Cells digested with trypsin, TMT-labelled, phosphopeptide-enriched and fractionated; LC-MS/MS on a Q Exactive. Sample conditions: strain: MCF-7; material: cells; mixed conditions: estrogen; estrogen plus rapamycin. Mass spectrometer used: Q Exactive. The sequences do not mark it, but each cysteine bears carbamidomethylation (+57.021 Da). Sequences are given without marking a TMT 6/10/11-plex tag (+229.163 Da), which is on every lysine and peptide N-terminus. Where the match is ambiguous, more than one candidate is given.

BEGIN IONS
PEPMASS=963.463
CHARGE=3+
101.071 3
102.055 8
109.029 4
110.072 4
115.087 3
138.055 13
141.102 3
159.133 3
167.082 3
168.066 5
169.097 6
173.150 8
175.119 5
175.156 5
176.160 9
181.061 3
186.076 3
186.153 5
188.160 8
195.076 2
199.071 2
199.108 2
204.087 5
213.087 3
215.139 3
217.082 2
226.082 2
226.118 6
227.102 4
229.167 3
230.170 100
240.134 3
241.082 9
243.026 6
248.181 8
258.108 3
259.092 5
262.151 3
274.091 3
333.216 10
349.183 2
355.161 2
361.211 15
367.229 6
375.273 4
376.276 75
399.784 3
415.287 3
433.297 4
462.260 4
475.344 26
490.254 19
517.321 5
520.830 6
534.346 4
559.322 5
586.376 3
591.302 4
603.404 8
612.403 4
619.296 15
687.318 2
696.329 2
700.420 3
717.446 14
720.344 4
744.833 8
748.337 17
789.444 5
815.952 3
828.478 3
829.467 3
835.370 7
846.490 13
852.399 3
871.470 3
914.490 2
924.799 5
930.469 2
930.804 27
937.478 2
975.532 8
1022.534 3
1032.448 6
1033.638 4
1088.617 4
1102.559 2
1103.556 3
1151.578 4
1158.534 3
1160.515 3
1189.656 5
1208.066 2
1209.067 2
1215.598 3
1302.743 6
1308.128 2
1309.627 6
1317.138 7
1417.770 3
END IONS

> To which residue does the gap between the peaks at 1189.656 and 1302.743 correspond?
That is a gap of 113.087, so it matches leucine or isoleucine (L/I) (residue mass 113.084).

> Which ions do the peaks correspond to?
y1 +K	376.276
y2 +V	475.344
y3 +Q	603.404
y4 +N	717.446
y5 +E	846.490
y6 +E	975.532
y7 +L	1088.617
y8 +T	1189.656
y9 +L	1302.743
y10 +D	1417.770
y12 2+ +GR	815.952
b1 +M	361.211
b2 +E	490.254
b3 +E	619.296
b4 +E	748.337
b5 +S	835.370
y3-NH3	586.376
y4-NH3	700.420
y5-H2O	828.478
y5-NH3	829.467
y13-NH3 2+	871.470
y14-H3PO4 2+	914.490
y19-H3PO4 2+	1215.598
b7-H3PO4	1032.448
b8-H3PO4	1160.515
b10-H3PO4 2+	687.318
b11-H3PO4 2+	744.833
b18-H3PO4 2+	1158.534
b19-H3PO4 2+	1208.066
a1	333.216
a2	462.260
a3	591.302
a4	720.344
parent-H3PO4 3+	930.804
int(ES-H2O)	199.071
int(LT)	215.139
int(ES)	217.082
int(EE-H2O)	241.082
int(EE)	259.092
Q immonium	101.071
E immonium	102.055
cleaved tag	230.170

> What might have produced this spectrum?
MEEESQS(+79.97)QGRDLTLEENQVK
Conf.: 98%
Other contenders: none in contention